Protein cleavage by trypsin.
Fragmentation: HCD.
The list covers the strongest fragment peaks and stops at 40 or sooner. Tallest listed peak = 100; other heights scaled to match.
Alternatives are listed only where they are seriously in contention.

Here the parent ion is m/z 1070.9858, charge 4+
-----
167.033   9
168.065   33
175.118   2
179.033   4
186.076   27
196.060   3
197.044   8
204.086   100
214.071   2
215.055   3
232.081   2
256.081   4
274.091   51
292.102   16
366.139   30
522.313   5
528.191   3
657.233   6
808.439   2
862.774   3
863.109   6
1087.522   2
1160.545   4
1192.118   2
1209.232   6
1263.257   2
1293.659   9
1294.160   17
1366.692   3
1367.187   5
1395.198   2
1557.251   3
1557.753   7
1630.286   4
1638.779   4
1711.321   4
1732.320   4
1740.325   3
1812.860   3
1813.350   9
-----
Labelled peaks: none
Candidates: no reliable match
Neutral mass: 4279.914 Da